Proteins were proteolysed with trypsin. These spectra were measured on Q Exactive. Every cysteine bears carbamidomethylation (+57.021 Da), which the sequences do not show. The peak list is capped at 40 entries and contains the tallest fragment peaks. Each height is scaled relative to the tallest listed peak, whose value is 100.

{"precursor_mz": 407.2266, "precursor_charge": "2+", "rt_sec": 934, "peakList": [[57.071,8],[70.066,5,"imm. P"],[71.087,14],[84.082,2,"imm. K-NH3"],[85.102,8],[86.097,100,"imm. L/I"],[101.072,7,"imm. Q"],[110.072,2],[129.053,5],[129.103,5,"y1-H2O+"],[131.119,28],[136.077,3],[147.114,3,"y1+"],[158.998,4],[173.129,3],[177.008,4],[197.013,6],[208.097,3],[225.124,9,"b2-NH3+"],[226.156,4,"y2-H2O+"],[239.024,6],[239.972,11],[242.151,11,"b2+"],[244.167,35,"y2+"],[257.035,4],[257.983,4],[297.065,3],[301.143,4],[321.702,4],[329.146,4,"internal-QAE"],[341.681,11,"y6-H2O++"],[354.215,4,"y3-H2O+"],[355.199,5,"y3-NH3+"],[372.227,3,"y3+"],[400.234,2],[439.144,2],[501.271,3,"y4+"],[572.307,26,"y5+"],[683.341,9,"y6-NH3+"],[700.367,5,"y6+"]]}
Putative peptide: LQAEQPK (confident)
PTMs: none; Formula: C35H60N10O12; Precursor mass error: -0.7 ppm; Backbone bonds with an ion: 6 of 6; Residues the ladder does not order: none